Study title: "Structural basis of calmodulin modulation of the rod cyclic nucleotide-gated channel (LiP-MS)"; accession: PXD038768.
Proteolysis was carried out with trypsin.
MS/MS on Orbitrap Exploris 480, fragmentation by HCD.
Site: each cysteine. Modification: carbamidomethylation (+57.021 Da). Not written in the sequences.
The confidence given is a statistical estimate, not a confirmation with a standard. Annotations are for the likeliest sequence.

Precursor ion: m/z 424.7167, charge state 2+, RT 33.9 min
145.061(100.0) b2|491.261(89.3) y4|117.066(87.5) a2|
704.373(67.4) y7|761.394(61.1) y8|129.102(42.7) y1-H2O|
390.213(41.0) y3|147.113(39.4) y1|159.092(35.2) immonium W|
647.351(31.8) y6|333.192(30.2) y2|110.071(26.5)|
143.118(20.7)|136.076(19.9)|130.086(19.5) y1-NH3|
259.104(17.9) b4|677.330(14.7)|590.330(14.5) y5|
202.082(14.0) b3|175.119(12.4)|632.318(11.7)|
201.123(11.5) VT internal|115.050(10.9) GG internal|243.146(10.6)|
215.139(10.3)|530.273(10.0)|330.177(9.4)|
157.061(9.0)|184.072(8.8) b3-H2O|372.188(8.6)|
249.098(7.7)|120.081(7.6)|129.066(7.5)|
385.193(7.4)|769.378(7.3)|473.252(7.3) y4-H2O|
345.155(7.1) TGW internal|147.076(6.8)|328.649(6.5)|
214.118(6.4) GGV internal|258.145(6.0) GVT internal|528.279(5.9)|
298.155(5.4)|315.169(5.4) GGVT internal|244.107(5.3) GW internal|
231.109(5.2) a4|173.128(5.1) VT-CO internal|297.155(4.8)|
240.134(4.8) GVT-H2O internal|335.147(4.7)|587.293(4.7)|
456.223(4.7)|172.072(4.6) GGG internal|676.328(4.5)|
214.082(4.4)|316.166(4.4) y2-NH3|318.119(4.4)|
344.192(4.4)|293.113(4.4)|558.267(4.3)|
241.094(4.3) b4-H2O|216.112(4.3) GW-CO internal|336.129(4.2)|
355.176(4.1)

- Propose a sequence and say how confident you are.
  1) SGGGVTGWK | 99%

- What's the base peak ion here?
  Identity of m/z 145.061: b2 - the first 2 residues (SG), charge 1+.

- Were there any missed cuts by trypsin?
  Missed sites: 0.